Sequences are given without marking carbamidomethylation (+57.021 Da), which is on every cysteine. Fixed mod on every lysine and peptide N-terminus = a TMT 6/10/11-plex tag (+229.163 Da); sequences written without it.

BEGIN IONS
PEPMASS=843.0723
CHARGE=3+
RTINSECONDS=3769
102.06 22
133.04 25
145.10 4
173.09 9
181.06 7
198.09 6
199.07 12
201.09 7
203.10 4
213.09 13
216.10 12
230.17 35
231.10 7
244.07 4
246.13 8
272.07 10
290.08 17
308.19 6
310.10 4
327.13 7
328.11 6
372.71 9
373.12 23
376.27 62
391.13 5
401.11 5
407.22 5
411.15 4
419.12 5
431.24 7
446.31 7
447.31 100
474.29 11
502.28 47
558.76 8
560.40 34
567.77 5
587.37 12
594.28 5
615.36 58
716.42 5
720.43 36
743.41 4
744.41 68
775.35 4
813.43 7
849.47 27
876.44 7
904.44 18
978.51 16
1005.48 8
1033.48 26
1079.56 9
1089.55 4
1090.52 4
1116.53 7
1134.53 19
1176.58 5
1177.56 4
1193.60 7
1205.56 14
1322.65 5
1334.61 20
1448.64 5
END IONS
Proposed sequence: SGGAIECETAENTEECIAK [99%]
Calculated mass: 2526.1984 Da; Precursor error: -1.3 ppm; Share of listed intensity explained: 86%; Protein: Serotransferrin (TF, Q29443); Location: 384-402; Neutral mass: 2526.195 Da; Specificity: one end was not made by the enzyme
Ions assigned:
y1	376.27
y2	447.31
y3	560.40
y4	720.43
y5	849.47
y6	978.51
y7	1079.56
y8	1193.60
y9	1322.65
b3	431.24
b4	502.28
b5	615.36
b6	744.41
b7	904.44
b8	1033.48
b9	1134.53
b10	1205.56
b11	1334.61
b12	1448.64
y8-NH3	1176.58
a4	474.29
a5	587.37
a7	876.44
a8	1005.48
TA-CO internal	145.10
TA internal	173.09
NT-H2O internal	198.09
AE internal	201.09
ET-CO internal	203.10
ET-H2O internal	213.09
NT internal	216.10
ET internal	231.10
EC-H2O internal	272.07
EC internal	290.08
CET-H2O internal	373.12
CET internal	391.13
ECE-H2O internal	401.11
ECE internal	419.12
imm E	102.06
imm C(cam)	133.04
intact tag	230.17

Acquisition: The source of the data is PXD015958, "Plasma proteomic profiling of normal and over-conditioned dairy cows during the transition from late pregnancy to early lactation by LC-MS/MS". The sample was sourced from Bos taurus. Experimental condition: strain: Holstein; material: blood plasma. The digest was prepared with trypsin. What were the spectra measured on? Q Exactive Plus.